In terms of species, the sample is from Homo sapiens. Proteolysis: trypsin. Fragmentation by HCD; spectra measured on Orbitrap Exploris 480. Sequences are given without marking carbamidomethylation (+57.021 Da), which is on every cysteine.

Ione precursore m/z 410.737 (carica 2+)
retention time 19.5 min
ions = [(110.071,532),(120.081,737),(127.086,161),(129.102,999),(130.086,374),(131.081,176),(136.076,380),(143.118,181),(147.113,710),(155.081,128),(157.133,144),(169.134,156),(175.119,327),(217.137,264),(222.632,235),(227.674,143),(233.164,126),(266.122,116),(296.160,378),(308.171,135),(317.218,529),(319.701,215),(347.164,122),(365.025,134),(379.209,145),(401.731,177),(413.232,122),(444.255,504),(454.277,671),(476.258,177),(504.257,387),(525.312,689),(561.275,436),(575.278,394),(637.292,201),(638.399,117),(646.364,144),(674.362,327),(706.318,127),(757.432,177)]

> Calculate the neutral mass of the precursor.
819.459 Da, obtained as 2 × (m/z − 1.00728).

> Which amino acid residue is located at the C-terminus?
Lysine, i.e. K.

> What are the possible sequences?
[Gln->pyro-Glu]-QALAHGLK
Posterior probability: 99%

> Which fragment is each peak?
110.071	immonium H
129.102	y(1)-H2O
130.086	y(1)-NH3
147.113	y(1)
155.081	a(2)
266.122	AHG internal
296.160	b(3)
308.171	HGL internal
317.218	y(3)
319.701	y(6) 2+
379.209	LAHG internal
401.731	parent-H2O 2+
454.277	y(4)
476.258	a(5)
504.257	b(5)
525.312	y(5)
561.275	b(6)
638.399	y(6)
646.364	a(7)
674.362	b(7)

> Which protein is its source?
Aconitate hydratase, mitochondrial (ACO2, Q99798), residues 402 to 409.

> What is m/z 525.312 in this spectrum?
The m/z 525.312 peak is y(5), meaning the last 5 residues (AHGLK), charge 1+.

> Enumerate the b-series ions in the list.
b3, b5, b6 and b7.